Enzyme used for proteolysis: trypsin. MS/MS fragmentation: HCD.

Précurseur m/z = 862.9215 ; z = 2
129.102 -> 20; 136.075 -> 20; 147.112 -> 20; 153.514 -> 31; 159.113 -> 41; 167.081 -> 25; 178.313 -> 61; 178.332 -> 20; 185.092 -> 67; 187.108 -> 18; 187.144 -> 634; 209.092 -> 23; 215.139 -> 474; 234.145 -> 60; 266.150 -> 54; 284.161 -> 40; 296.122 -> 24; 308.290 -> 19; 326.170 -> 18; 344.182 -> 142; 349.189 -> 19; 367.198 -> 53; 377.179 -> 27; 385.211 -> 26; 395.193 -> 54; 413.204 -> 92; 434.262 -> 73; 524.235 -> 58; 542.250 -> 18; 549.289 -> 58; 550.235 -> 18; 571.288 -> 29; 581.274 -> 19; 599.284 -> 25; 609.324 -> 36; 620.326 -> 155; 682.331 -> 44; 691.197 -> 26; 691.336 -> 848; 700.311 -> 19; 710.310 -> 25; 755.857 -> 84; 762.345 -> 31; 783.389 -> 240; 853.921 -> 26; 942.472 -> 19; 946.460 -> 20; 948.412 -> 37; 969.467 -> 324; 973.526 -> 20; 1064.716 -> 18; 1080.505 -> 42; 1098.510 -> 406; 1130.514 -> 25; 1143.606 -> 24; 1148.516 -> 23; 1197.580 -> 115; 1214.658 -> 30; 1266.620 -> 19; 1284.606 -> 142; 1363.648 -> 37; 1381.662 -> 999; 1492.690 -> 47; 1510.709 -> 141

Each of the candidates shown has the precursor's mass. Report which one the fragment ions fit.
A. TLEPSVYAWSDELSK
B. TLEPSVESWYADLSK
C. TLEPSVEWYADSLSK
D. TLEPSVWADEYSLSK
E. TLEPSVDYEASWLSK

C, that is, TLEPSVEWYADSLSK.

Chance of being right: 99%
Ions assigned: 129.102 = y1-H2O | 136.075 = immonium Y | 147.112 = y1 | 159.113 = SV-CO internal | 167.081 = PS-H2O internal | 185.092 = PS internal | 187.108 = SV internal | 187.144 = a2 | 215.139 = b2 | 234.145 = y2 | 266.150 = PSV-H2O internal | 284.161 = PSV internal | 326.170 = b3-H2O | 344.182 = b3 | 413.204 = EPSV internal | 434.262 = y4 | 549.289 = y5 | 599.284 = PSVEW internal | 609.324 = b6-H2O | 620.326 = y6 | 682.331 = y12-H2O²⁺ | 691.336 = y12²⁺ | 755.857 = y13²⁺ | 762.345 = PSVEWY internal | 783.389 = y7 | 853.921 = precursor-H2O²⁺ | 969.467 = y8 | 1080.505 = y9-H2O | 1098.510 = y9 | 1197.580 = y10 | 1284.606 = y11 | 1363.648 = y12-H2O | 1381.662 = y12 | 1492.690 = y13-H2O | 1510.709 = y13